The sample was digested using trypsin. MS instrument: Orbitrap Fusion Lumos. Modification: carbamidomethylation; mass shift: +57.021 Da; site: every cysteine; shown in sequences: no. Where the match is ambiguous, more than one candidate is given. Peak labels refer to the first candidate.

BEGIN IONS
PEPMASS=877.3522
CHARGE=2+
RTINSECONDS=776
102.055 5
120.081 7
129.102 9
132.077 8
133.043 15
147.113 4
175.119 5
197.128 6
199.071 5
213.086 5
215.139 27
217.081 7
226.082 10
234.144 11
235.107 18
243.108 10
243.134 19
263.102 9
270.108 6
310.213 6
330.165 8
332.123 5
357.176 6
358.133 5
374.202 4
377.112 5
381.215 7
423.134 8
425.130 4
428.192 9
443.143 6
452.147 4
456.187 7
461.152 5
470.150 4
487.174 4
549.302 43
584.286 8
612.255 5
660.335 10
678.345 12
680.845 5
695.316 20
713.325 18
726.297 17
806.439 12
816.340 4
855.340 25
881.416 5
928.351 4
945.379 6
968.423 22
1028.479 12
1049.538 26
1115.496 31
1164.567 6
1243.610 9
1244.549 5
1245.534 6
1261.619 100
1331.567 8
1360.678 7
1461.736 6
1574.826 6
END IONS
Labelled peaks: {"175.119": "y1 +R", "612.255": "y4 +CYN", "726.297": "y5 +N", "855.340": "y6 +E", "968.423": "y7 +L", "1115.496": "y8 +F", "1331.567": "y10 +SE", "263.102": "b2 +DF", "423.134": "b3 +C", "235.107": "a2", "357.176": "internal LEN", "377.112": "internal CSE", "102.055": "imm(E)", "120.081": "imm(F)", "133.043": "imm(C(cam))"}
Proposed peptide: DFCSEFLENCYNR (99%)
Elemental formula: C74H104N20O26S2 | Monoisotopic mass: 1752.6872 Da | Bonds covered: 8 of 12 | Measured neutral mass: 1752.690 Da